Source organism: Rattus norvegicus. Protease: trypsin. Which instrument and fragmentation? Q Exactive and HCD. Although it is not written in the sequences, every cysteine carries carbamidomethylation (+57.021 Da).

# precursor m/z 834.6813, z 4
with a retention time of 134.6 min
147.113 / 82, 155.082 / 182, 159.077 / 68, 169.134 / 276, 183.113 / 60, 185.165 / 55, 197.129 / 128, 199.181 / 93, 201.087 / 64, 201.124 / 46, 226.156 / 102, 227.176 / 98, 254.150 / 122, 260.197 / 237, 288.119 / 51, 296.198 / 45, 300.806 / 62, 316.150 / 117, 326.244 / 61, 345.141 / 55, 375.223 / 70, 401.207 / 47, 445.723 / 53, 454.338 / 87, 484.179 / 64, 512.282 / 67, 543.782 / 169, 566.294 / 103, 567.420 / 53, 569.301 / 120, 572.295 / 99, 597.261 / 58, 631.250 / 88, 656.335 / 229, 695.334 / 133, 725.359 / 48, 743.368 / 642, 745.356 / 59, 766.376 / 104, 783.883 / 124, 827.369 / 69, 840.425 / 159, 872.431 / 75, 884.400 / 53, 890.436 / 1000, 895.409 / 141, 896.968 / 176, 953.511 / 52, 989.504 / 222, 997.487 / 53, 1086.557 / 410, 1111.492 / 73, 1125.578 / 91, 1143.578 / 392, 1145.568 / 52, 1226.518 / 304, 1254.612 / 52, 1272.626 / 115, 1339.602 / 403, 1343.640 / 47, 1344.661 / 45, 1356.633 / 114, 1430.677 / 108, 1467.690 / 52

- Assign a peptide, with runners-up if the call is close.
  1) SDILHEAESEDLKVIIISAEGPVFSSGHDLK (98%)

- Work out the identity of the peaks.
  y1 (147.113), internal GP (155.082), internal SA (159.077), internal PV-CO (169.134), internal IS-H2O (183.113), internal PV (197.129), internal IL-CO (199.181), internal EA (201.087), internal IS (201.124), internal IL (227.176), internal GPV (254.150), y2 (260.197), internal AES (288.119), b3 (316.150), internal VII (326.244), internal SAEG (345.141), y3 (375.223), y8(2+) (445.723), internal LKVI (454.338), y4 (512.282), y10(2+) (543.782), b5 (566.294), y5 (569.301), y11(2+) (572.295), y6 (656.335), b6 (695.334), y7-H2O (725.359), y7 (743.368), b7 (766.376), b14(2+) (783.883), b15(2+) (840.425), y8-H2O (872.431), y8 (890.436), b8 (895.409), b16(2+) (896.968), b17(2+) (953.511), y9 (989.504), y10 (1086.557), b10 (1111.492), b21(2+) (1125.578), y11 (1143.578), b11 (1226.518), y12-H2O (1254.612), y12 (1272.626), b12 (1339.602), y14 (1430.677), b13 (1467.690)

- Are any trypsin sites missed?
  1 missed: after K13.

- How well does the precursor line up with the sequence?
  Taking 834.6806 as the calculated m/z, the error equals +0.8 ppm.

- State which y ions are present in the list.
  y1, y2, y3, y4, y5, y6, y7, y8, y9, y10, y11, y12 and y14.